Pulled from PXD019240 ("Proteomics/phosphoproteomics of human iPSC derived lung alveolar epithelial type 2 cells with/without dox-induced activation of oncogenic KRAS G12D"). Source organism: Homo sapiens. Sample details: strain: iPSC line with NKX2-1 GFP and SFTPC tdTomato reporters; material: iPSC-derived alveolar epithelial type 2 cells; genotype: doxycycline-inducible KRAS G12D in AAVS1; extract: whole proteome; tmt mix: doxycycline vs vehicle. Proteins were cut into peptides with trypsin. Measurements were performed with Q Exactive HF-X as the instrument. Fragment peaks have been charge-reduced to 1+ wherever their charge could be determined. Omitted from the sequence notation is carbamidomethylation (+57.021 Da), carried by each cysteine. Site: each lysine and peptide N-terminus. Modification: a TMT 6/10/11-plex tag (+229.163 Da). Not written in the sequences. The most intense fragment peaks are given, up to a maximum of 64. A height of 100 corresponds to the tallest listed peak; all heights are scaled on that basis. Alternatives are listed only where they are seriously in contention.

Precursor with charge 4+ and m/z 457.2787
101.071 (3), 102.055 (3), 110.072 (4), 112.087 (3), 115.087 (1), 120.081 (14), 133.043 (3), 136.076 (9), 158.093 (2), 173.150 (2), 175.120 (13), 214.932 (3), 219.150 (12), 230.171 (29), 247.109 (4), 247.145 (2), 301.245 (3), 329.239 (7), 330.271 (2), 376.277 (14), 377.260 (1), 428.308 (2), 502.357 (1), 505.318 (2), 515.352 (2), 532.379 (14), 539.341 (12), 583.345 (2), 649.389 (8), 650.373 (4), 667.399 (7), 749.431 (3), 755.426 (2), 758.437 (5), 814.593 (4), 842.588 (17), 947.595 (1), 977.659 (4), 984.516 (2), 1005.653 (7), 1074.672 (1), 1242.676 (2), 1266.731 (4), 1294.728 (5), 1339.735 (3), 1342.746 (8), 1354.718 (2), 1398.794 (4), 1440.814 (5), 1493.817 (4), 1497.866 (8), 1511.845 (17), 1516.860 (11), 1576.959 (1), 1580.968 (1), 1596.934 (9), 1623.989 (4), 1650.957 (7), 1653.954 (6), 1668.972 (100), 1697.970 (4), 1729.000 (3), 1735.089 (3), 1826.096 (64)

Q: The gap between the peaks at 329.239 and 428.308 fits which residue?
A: Observed 99.069, residue mass 99.068, matched to valine (V).

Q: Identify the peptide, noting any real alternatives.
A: VVGKYCEKR - 0.99

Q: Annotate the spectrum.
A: 102.055: imm(E), 112.087: imm(R-NH3), 133.043: imm(C(cam)), 136.076: imm(Y), 158.093: y1-NH3, 175.120: y1, 230.171: cleaved tag, 301.245: a1, 329.239: b1, 428.308: b2, 515.352: y2-NH3, 532.379: y2, 583.345: b6(2+), 749.431: y8(2+), 814.593: a4, 842.588: b4, 977.659: a5, 984.516: y5, 1005.653: b5, 1266.731: a7, 1294.728: b7, 1398.794: y7, 1497.866: y8, 1826.096: prec

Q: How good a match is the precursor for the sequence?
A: We calculate m/z 457.2786, so the error is +0.2 ppm.